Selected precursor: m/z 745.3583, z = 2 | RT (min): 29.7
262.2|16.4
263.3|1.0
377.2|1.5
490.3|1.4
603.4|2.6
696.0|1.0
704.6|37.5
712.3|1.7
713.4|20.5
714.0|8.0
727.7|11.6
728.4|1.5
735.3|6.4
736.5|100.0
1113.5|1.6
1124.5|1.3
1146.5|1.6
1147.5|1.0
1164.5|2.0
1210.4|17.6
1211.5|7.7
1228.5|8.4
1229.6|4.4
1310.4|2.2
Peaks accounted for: y2 = 262.2; y3 = 377.2; y4 = 490.3; y5 = 603.4; parent-H2O 2+ = 736.5; b9 = 1113.5; b10 = 1228.5; b10 isotope = 1229.6
Ranking:
1. (ac)-HGENFM(ox)ILLDSR 85%
Share of listed intensity explained: 53% | Bond coverage: 4 of 11 | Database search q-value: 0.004 | Source protein: Small ribosomal subunit protein uS4 (rpsD, P21466) | Position in protein: 82-93 | Organism: Bacillus subtilis | Residues the ladder does not order: H1-I7, S11-R12

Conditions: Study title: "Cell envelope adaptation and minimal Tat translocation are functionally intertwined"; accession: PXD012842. Species sampled: Bacillus subtilis subsp. subtilis. Affinity and gel-filtration purified TatAyCy complex separated by SDS-PAGE; excised band destained, in-gel trypsin digested, peptides eluted by sonication; GeLC-MS/MS on LTQ Orbitrap. Proteins were proteolysed with trypsin. Run on LTQ Orbitrap, fragmented with CID. Expect fragment mass errors of up to 0.5 m/z.